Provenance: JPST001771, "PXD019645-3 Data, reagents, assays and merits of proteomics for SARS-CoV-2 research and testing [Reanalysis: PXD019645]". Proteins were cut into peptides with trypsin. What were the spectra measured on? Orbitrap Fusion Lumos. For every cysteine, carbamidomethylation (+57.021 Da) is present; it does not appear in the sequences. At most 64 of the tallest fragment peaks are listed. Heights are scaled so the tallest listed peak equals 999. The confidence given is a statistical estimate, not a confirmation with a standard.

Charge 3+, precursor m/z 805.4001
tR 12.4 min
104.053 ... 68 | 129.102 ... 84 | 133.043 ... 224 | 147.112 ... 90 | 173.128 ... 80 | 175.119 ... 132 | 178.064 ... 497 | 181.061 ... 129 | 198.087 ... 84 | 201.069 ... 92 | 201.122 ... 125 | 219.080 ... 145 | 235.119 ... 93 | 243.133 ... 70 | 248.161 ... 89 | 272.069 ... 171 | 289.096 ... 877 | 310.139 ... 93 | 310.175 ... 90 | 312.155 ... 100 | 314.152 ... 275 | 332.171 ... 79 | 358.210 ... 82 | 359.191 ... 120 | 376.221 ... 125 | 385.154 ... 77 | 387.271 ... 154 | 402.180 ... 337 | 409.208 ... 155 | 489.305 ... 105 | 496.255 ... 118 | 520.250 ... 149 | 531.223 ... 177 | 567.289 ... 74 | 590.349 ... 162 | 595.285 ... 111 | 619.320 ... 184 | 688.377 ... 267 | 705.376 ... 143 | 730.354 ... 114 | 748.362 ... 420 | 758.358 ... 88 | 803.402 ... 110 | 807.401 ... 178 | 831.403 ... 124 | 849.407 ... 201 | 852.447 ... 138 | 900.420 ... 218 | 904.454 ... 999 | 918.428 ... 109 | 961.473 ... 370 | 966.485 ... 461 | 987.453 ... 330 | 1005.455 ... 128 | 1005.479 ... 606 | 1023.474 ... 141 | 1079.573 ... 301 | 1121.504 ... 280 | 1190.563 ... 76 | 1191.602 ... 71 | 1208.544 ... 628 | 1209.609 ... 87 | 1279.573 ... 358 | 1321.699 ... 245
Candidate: HPDAVVETSSLSSVTPPDVWYK
Confidence: near certain
PTMs: none
Molecular formula: C109H164N26O36
Mass error: -0.7 ppm
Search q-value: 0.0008
Order taken from the database: H1-P2, D3-V5, L11-S12, S13-T15, P17-V19
Ion assignments: 129.102 [y1-H2O], 147.112 [y1], 235.119 [b2], 310.139 [internal-PPD], 310.175 [y2], 312.155 [internal-PDV], 409.208 [internal-PPDV], 496.255 [y3], 520.250 [b5], 595.285 [internal-PPDVW], 619.320 [b6], 730.354 [b7-H2O], 748.362 [b7], 807.401 [y6], 831.403 [b8-H2O], 849.407 [b8], 904.454 [y7], 918.428 [b9-H2O], 1005.455 [b10-H2O], 1023.474 [b10], 1191.602 [y10]